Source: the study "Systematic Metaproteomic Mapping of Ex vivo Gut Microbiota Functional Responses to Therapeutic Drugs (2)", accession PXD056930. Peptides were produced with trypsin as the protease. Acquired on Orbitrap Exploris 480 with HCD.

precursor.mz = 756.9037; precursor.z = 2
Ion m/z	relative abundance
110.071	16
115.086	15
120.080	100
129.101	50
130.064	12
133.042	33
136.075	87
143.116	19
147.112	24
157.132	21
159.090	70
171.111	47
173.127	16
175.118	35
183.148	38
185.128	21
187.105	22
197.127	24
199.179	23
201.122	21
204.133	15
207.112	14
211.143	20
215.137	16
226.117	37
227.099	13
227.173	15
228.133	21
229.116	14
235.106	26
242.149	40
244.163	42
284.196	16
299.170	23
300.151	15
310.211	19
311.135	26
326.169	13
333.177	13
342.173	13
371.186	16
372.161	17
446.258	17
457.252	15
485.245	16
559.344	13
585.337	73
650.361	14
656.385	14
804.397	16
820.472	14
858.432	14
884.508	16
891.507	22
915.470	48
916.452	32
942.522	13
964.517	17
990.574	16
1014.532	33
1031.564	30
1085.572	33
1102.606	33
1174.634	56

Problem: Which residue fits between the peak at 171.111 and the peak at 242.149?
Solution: The two peaks differ by 71.038; this matches alanine (A), residue mass 71.037.

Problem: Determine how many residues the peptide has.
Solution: 15 residues in total.

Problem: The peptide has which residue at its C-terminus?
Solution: The residue is lysine (K).

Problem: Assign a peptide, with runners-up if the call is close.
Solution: IGAWGIGAMAPPFPK (prob. 99%)

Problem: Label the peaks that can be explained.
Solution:
147.11: y1
244.16: y2
585.34: y5
915.47: y9
1085.57: y11
171.11: b2
242.15: b3
485.25: b5
129.10: y1-18
143.12: a2
457.25: a5
228.13: GIG internal
299.17: GIGA internal
372.16: GAWG internal
120.08: F immonium
159.09: W immonium